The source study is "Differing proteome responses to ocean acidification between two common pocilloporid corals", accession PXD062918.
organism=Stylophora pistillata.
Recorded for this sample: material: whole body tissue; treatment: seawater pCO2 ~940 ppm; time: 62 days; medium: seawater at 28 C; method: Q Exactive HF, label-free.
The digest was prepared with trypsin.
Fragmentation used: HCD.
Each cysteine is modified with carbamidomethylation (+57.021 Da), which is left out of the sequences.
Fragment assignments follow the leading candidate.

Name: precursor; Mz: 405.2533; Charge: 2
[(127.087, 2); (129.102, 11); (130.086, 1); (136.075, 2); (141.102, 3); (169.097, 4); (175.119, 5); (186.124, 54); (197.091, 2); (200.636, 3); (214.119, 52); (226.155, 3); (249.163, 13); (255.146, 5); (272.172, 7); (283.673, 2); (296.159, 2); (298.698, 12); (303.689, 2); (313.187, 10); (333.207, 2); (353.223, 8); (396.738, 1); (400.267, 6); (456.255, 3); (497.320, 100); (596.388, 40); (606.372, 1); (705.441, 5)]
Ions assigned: {"y1 +R": 175.119, "y2 +P": 272.172, "y3 +K": 400.267, "y4 +P": 497.320, "y4++": 249.163, "y5 +V": 596.388, "y5++": 298.698, "b2 +NV": 214.119, "b3 +V": 313.187, "y2-NH3": 255.146, "b2-NH3": 197.091, "b3-NH3": 296.159, "a2": 186.124, "parent-NH3++": 396.738, "PK internal": 226.155}
Ranked matches: {"NVVPKPR": 0.99}
Elemental formula: C36H64N12O9 | Calculated monoisotopic mass: 808.4919 Da | Precursor error: +0.2 ppm | Share of listed intensity explained: 86% | From protein: Phosphate carrier protein, mitochondrial (Slc25a3, A0A2B4S317) | Species: Stylophora pistillata | Neutral mass: 808.492 Da